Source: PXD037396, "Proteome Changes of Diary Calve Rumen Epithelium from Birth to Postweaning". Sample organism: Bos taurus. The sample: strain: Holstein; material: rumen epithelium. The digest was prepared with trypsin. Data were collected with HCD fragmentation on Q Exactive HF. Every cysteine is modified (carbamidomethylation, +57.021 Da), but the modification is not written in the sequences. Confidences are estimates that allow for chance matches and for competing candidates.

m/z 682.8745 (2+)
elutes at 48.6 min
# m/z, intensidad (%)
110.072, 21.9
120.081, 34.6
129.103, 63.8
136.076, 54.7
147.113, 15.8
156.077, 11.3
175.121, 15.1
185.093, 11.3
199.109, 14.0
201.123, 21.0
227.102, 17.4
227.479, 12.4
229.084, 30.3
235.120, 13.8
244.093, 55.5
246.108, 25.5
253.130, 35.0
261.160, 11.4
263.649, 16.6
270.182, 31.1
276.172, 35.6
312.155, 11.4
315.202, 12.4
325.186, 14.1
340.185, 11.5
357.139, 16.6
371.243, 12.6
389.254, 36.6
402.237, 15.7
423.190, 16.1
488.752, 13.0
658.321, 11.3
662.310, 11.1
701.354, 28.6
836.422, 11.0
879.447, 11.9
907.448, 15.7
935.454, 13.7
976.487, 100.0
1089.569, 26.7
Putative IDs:
#1 FKLPSFGWSPAK | firm
Theoretical neutral mass: 1363.7289 Da; Intensity explained: 43%; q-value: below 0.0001; Source protein: AHNAK nucleoprotein 2 (AHNAK2, A0A3Q1MK97); Position in protein: 452-463; Taxon: Bos taurus
Matched peaks:
- immonium F, 120.081
- y1-H2O, 129.103
- y1, 147.113
- y2-NH3, 201.123
- b2, 276.172
- y3, 315.202
- b3-H2O, 371.243
- b3, 389.254
- y4, 402.237
- y9 2+, 488.752
- y8, 879.447
- y9, 976.487
- y10, 1089.569